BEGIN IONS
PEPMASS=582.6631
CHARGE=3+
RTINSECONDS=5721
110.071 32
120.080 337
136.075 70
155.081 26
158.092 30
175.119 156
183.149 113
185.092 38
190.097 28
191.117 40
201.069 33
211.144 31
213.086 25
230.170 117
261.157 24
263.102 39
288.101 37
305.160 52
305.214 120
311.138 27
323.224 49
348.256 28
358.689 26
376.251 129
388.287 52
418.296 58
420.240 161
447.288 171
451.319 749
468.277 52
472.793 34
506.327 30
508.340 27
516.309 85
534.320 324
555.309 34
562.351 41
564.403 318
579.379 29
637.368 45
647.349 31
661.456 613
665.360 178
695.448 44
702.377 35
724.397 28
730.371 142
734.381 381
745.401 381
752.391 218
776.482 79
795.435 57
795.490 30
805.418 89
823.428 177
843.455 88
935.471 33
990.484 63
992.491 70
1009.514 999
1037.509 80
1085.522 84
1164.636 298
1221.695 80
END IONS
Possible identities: {"(tmtpro)-AASMSAFDPLK(tmtpro)": "secure"}
Modified residues: a TMTpro tag on the N-terminus and a TMTpro tag on K11 | Chemical formula: C66[13C]14H130N14[15N]4O22S | Theoretical neutral mass: 1744.9679 Da | Share of listed intensity explained: 56% | Source protein: TFG protein (Tfg, Q9Z1A1) | Protein positions: 163-173 | Species: Mus musculus | Order not shown by the fragments: none
Peak assignments: 120.080 [Imm-F], 183.149 [int PL-CO], 185.092 [int DP-CO], 211.144 [int PL], 213.086 [int DP], 263.102 [int FD], 305.214 [intact tag], 348.256 [a1], 376.251 [b1], 447.288 [b2], 451.319 [y1], 506.327 [a3], 516.309 [b3-H2O], 534.320 [b3], 564.403 [y2], 637.368 [a4], 647.349 [b4-H2O], 661.456 [y3], 665.360 [b4], 724.397 [a5], 734.381 [b5-H2O], 752.391 [b5], 776.482 [y4], 795.435 [a6], 805.418 [b6-H2O], 823.428 [b6], 1085.522 [b8]

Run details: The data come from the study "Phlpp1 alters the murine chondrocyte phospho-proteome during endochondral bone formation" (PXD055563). Derived from Mus musculus. The sample: material: chondrocytes; extract: total protein (unenriched); fraction: 11. Proteins were digested with trypsin. The mass spectrometer was Orbitrap Fusion Lumos.